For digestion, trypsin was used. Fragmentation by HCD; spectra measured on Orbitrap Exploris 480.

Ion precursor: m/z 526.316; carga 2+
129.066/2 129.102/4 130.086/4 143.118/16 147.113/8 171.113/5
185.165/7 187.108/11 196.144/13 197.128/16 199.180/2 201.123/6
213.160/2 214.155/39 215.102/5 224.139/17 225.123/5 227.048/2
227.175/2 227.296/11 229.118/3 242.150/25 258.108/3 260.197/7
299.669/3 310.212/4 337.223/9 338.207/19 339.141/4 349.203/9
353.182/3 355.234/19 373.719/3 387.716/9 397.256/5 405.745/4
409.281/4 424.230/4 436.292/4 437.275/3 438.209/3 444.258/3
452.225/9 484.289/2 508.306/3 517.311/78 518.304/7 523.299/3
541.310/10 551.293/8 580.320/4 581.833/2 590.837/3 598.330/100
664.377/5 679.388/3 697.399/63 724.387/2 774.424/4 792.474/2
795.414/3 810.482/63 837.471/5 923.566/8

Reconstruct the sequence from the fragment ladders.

The uncharged mass of the precursor at m/z 526.316 (2+) is 1050.617 Da.

y ladder as read from the C-terminus, with water plus a proton (19.018) as the base:
y1 147.113: +128.095 = K
y2 260.197: +113.084 = L/I
y3 397.256: +137.059 = H
y4 484.289: +87.033 = S
y5 541.310: +57.021 = G
y6 598.330: +57.020 = G
y7 697.399: +99.069 = V
y8 810.482: +113.083 = L/I
y9 923.566: +113.084 = L/I
Delta (MH+ - last y): 128.06 = Q

b series, N-terminal end first, starting from the mass of a proton (1.007):
b2 242.150: +241.143 = tentatively L/I + Q, order unknown
b3 355.234: +113.084 = L/I

The peptide that matches is QLLVGGSHLK, with a calculated mass of 1050.619 Da. The masses do not tell L from I, so that choice is not read from the ladders.

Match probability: 99%
What each peak is: 129.10 y1-H2O, 130.09 y1-NH3, 147.11 y1, 185.17 internal LV-CO, 199.18 internal LL-CO, 213.16 internal LV, 214.16 a2, 224.14 b2-H2O, 225.12 b2-NH3, 227.18 internal LL, 242.15 b2, 260.20 y2, 299.67 y6 2+, 337.22 b3-H2O, 338.21 b3-NH3, 339.14 internal GGSH, 349.20 y7 2+, 355.23 b3, 387.72 b8-H2O 2+, 397.26 y3, 405.75 y8 2+, 436.29 b4-H2O, 437.28 b4-NH3, 444.26 b9-H2O 2+, 484.29 y4, 517.31 parent-H2O 2+, 523.30 y5-H2O, 541.31 y5, 580.32 y6-H2O, 598.33 y6, 679.39 y7-H2O, 697.40 y7, 774.42 b8-H2O, 792.47 y8-H2O, 810.48 y8, 923.57 y9